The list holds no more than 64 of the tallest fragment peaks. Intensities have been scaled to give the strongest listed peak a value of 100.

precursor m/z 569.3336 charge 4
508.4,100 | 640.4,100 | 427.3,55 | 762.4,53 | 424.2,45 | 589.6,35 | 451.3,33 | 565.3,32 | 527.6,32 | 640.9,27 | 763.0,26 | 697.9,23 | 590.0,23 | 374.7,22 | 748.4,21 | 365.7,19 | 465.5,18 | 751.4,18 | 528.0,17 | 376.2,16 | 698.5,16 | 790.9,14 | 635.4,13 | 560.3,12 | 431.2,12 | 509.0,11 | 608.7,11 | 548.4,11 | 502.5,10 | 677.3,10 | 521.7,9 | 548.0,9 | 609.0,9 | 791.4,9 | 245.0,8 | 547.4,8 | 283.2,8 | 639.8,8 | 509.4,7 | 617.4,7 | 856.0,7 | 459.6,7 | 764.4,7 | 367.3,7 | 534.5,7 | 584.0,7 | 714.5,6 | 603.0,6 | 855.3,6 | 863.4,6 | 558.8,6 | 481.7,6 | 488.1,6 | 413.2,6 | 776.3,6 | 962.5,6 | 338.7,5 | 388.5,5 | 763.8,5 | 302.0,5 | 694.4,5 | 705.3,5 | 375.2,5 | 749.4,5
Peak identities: 508.4 = y2; 640.4 = b7^2; 762.4 = b9^2; 424.2 = b6^2; 451.3 = y1; 565.3 = y3; 697.9 = b8^2; 748.4 = b5; 751.4 = y5; 376.2 = y5^2; 790.9 = b10^2; 635.4 = b4; 548.4 = y3-NH3; 677.3 = y4-NH3; 547.4 = y3-H2O or y10^3; 283.2 = y3^2; 617.4 = b4-H2O; 714.5 = y8^2; 863.4 = y6-NH3; 694.4 = y4; 749.4 = b5+i
Rank 1: (tmtpro)-TAGTIVK(tmtpro)DEGEGGK(tmtpro)
Probability: 0.99
Modified residues: a TMTpro tag on the N-terminus, a TMTpro tag on K7 and a TMTpro tag on K14
Molecular formula: C80[13C]21H171N19[15N]6O32
Cleavages seen: 10 of 13
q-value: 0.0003
Source protein: Electron transfer flavoprotein subunit beta (KY5_0897c, A0A291Q352)
Position in protein: 236-249
Organism: Streptomyces formicae
Order not fixed by the main ion series: T1-T4

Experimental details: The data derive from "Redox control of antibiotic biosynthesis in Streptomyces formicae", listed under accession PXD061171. Sample from Streptomyces formicae. Sample details: material: whole-cell biomass; medium: SFM agar; time: 5 days growth. Protein digestion was performed with trypsin. Fragmentation: CID; instrument: Orbitrap Eclipse. Low-resolution MS/MS; allow 0.5 m/z on fragment masses.